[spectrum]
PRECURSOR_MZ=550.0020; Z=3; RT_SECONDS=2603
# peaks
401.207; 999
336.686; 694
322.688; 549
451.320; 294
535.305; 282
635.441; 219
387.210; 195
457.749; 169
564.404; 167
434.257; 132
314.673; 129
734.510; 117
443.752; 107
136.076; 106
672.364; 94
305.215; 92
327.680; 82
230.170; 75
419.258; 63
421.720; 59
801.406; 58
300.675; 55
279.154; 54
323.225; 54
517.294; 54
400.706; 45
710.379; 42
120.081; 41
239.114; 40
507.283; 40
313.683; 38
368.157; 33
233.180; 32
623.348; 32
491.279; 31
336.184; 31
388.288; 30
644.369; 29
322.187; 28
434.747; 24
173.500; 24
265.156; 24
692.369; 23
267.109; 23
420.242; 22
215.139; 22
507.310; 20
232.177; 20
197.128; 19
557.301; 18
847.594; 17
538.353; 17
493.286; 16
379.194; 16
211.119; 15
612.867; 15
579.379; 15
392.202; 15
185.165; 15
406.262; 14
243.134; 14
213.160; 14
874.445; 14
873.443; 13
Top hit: [TMTpro]-ETHEIVALK[TMTpro] (low, 50%); or [TMTpro]-ETHEIVAIK[TMTpro] (low, 50%)
Observed mass: 1646.984 Da
Peak identities (top candidate): b(4)^2 401.207, b(3)^2 336.686, y(1) 451.320, b(2) 535.305, y(3) 635.441, b(5)^2 457.749, y(2) 564.404, b(1) 434.257, y(4) 734.510, b(3) 672.364, tag ion 305.215, b(3)-18^2 327.680, b(4) 801.406, b(2)-18 517.294, internal TH 239.114, b(6)^2 507.283, internal THE 368.157, a(3) 644.369, internal HE 267.109, internal EI-28 215.139, a(2) 507.310, y(5) 847.594, internal TH-28 211.119, b(4)-18^2 392.202, internal IV-28 185.165, a(1) 406.262, internal EI 243.134, internal IV 213.160

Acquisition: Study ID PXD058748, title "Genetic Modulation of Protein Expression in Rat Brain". The sample comes from Rattus norvegicus. Sample conditions: material: whole brain. Proteins were digested with trypsin. Acquired on Orbitrap Fusion with HCD.